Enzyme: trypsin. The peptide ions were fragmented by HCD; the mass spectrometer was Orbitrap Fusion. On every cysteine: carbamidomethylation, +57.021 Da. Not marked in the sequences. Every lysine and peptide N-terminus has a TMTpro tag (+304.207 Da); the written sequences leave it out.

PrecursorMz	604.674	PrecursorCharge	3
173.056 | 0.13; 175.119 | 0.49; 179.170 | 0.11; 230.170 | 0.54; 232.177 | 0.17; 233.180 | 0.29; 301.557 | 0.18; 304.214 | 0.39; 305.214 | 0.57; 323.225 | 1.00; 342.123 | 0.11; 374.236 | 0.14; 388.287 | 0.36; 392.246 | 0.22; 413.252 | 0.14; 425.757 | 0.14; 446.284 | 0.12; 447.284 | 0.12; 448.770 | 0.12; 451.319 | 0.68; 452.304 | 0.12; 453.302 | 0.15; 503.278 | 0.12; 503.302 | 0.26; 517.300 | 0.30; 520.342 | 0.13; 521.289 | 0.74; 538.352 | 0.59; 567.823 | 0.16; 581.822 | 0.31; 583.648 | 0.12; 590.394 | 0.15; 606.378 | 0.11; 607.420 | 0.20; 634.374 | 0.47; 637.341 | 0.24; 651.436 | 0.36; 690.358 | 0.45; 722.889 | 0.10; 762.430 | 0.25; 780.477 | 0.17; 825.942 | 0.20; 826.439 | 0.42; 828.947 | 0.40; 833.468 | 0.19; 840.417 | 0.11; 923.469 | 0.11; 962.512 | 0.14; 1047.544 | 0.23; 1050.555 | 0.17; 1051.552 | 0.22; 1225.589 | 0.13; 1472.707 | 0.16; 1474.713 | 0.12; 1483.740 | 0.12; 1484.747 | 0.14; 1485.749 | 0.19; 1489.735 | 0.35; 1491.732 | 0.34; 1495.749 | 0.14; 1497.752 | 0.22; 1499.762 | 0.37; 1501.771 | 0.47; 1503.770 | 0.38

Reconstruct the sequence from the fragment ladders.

The precursor m/z of 604.674 at charge 3+ translates to a neutral mass of 1811.000 Da.

Starting from a proton (1.007), the b series reads from the N-terminus:
b1 392.246: +391.239 = S with the terminal +304.21
b2 521.289: +129.043 = E
b3 634.374: +113.085 = L/I
b4 762.430: +128.056 = Q
b5 833.468: +71.038 = A
b6 962.512: +129.044 = E
Difference between MH+ less water and the last b ion: 831.48 = unidentified residues

Combined: SELQAE[831.48]. These steps give only the mass of each gap. L is written for L/I.

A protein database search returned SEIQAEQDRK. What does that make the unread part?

831.48 = QDRK(tmtpro) (calculated 831.489)
Total: 1811.003 Da calculated, 1811.000 Da from the precursor.

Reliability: 99%
Peaks accounted for: 521.289 b2; 451.319 y1; 305.214 intact tag; 634.374 b3; 304.214 y2 2+; 762.430 b4; 392.246 b1; 607.420 y2; 833.468 b5; 590.394 y2-NH3; 962.512 b6; 425.757 y4 2+; 503.278 b2-H2O; 606.378 a3